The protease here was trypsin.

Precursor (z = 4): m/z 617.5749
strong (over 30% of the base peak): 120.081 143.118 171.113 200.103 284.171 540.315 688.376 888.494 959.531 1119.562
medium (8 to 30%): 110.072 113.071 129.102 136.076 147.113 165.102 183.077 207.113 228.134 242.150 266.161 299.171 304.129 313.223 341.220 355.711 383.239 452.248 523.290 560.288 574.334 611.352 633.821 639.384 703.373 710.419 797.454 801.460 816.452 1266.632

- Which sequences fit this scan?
  1) AQLGAVVAVASSFFC(cam)ASLFSAVHK: 99%

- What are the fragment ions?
  120.081 is immonium F, 200.103 is b(2), 888.494 is y(8), 284.171 is y(2), 1119.562 is y(10), 959.531 is y(9), 171.113 is internal LG, 540.315 is b(6), 688.376 is y(6), 143.118 is internal LG-CO, 639.384 is b(7), 710.419 is b(8), 1266.632 is y(11), 242.150 is internal QL, 801.460 is y(7), 183.077 is b(2)-NH3, 266.161 is y(2)-H2O, 633.821 is y(11)^2+, 110.072 is immonium H, 341.220 is internal LGAV, 129.102 is y(1)-H2O, 228.134 is internal GAV, 560.288 is y(10)^2+, 147.113 is y(1), 299.171 is internal QLG, 383.239 is y(3), 523.290 is b(6)-NH3

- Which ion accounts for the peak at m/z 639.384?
  m/z 639.384 is due to b(7), that is, the first 7 residues (AQLGAVV), charge 1+.